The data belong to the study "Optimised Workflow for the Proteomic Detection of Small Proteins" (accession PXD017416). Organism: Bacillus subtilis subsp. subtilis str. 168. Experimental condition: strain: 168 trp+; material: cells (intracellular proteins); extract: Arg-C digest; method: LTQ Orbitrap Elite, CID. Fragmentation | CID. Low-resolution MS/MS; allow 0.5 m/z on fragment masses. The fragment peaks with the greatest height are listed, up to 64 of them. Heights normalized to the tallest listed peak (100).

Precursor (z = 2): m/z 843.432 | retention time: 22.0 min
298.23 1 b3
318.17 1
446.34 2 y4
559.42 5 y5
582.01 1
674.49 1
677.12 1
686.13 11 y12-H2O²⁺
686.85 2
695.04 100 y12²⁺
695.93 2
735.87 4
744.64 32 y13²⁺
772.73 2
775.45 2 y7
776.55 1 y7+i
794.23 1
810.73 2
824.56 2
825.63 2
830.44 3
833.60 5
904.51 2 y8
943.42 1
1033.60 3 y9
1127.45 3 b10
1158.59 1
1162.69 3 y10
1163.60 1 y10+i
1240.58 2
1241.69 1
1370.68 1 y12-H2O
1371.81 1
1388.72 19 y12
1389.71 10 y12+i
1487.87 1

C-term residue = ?
Residue: lysine (K).

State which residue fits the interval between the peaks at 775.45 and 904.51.
Measured gap 129.06 versus residue mass 129.04: a match to glutamate (E).

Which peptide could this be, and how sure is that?
VVVPEEEETDIKNGK (near certain)

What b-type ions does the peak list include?
b3 and b10.

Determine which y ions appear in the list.
y4, y5, y7, y8, y9, y10, y12 and y13.

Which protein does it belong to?
Transcription termination/antitermination protein NusG (nusG, Q06795), residues 38 to 52.